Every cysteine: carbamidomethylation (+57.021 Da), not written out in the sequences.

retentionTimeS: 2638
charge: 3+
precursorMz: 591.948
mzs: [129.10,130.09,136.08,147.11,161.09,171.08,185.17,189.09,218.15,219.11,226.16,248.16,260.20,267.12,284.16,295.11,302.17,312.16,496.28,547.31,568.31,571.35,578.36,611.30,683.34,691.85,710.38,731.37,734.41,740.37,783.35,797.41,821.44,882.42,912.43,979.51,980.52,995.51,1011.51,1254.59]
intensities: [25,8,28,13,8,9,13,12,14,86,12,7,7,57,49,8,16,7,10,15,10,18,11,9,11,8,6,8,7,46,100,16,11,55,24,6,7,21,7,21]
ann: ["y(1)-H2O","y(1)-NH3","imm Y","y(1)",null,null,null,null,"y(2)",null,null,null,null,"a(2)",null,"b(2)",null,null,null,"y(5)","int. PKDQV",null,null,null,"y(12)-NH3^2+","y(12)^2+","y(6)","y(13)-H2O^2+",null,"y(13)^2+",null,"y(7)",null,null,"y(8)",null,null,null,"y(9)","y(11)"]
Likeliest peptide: YMPKDQVDSYSLEAK
Estimated probability: 99%
Not ruled out: none in contention
PTMs: none
Formula: C78H120N18O27S
Theoretical neutral mass: 1772.8291 Da
Intensity explained: 40%
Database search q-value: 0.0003
Protein match: Echinoderm microtubule-associated protein-like 1 (Eml1, Q05BC3)
Residues: 198-212
Protein's organism: Mus musculus
Precursor neutral mass: 1772.822 Da
Specificity: one end was not made by the enzyme
Residues whose order the peaks leave open: Y1-M2, D5-Q6, S11-E13

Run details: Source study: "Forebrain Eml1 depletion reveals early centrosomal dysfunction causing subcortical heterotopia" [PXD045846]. The biological material was derived from Mus musculus. Conditions of this sample: strain: Neuro2A; material: cells; genotype: BioID-EML1 wild type; treatment: biotin; dose: 0.05 mM; extract: streptavidin pull-down of biotinylated proteins. Digestion protease: trypsin. The instrument in this experiment was Q Exactive; ions were fragmented by HCD.